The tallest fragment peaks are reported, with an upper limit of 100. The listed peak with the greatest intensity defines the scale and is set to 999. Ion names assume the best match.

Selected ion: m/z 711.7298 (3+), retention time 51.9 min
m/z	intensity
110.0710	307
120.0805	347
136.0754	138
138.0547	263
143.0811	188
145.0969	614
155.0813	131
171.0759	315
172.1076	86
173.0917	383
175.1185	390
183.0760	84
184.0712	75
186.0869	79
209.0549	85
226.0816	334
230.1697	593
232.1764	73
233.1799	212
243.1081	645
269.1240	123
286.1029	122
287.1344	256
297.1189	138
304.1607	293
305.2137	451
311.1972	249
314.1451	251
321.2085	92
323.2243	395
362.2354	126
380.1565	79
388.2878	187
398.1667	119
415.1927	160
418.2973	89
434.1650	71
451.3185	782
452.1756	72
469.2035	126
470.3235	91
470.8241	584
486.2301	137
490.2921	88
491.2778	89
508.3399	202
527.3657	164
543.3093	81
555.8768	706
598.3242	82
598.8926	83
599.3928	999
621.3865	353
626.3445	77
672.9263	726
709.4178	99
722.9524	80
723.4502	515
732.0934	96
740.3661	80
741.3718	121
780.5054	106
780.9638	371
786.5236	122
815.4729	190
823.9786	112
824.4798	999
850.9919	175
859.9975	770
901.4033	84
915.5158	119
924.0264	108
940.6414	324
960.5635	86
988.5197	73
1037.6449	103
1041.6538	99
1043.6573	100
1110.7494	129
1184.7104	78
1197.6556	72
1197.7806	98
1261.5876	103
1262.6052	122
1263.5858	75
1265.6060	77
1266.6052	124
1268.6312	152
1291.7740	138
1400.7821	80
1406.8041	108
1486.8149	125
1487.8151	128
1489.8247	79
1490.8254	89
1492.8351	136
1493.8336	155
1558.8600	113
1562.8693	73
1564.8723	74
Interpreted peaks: 451.3185 is y1; 940.6414 is y3; 470.8241 is y3++; 527.3657 is y4++; 1110.7494 is y5; 555.8768 is y5++; 1197.7806 is y6; 599.3928 is y6++; 672.9263 is y7++; 723.4502 is y8++; 780.9638 is y9++; 824.4798 is y10++; 859.9975 is y11++; 924.0264 is y12++; 173.0917 is b2; 287.1344 is b3; 415.1927 is b4; 486.2301 is b5; 815.4729 is y10-H2O++; 850.9919 is y11-H2O++; 915.5158 is y12-NH3++; 155.0813 is b2-H2O; 269.1240 is b3-H2O; 398.1667 is b4-NH3; 469.2035 is b5-NH3; 145.0969 is a2; 186.0869 is int. AN; 243.1081 is int. NQ; 314.1451 is int. ANQ; 120.0805 is imm(F); 305.2137 is cleaved tag
Top candidate: TANQASDTFSGIGK(+304.21)K(+304.21) - 99%
Formula: C80[13C]14H155N21[15N]4O30; Calculated monoisotopic mass: 2132.1723 Da; Mass error: -2.2 ppm; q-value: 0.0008; Protein: Adipogenesis regulatory factor (ADIRF, Q15847); Location: 57-71; Precursor neutral mass: 2132.168 Da; Order taken from the database: T1-A2, G13-K14

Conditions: Species of origin: Homo sapiens. The digesting enzyme was trypsin. The instrument was Orbitrap Exploris 480, and the fragmentation method was HCD.